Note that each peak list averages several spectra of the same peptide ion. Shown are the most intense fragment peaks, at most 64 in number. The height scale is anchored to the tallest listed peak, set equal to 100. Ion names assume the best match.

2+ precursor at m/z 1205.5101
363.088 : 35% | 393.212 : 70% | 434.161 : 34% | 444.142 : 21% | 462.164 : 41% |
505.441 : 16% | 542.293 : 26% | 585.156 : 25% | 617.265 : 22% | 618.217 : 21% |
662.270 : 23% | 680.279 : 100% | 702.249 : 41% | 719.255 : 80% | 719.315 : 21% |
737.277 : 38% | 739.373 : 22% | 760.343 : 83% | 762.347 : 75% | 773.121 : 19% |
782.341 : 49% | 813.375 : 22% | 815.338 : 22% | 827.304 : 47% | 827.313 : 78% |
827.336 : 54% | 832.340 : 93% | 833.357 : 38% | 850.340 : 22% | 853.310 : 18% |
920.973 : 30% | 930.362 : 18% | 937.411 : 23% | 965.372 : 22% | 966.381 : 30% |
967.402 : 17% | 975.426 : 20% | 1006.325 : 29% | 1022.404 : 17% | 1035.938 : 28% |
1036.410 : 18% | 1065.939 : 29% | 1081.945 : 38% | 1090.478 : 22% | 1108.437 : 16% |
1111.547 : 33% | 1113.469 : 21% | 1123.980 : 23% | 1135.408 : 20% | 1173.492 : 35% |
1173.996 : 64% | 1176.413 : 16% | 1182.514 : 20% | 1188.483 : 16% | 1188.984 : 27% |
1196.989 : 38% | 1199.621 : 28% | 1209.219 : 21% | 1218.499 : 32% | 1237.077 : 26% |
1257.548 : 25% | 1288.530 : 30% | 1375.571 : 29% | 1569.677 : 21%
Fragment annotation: 393.212 y3+ | 680.279 y6+ | 827.336 y7+ | 1081.945 y20++ | 363.088 b3+ | 462.164 b4+ | 737.277 b7+ | 850.340 b8+ | 965.372 b9+ | 1036.410 b10+ | 662.270 y6-H2O+ | 966.381 y18-NH3++ | 444.142 b4-H2O+ | 618.217 b6-H2O+ | 719.255 b7-H2O+ | 832.340 b8-H2O+ | 1218.499 b12-H2O+ | 434.161 a4+ | 1173.492 prec-CH4SO++ | 1196.989 prec-NH3++ | 833.357 b8-H2O+ isotope | 1173.996 prec-CH4SO++ isotope
Proposed peptide: C[Carbamidomethyl]SDVSSTIDASLTM[Oxidation]VM[Oxidation]GDDM[Oxidation]VK (highly likely, 90%)
Intensity explained: 44%
Backbone bonds with an ion: 10 of 21
Source protein: Glyceraldehyde-3-phosphate dehydrogenase A, chloroplastic (GAPA, P09315)
Protein positions: 355-376
Organism: Zea mays

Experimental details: The biological source of the sample is Zea mays. Fragmentation type: CID.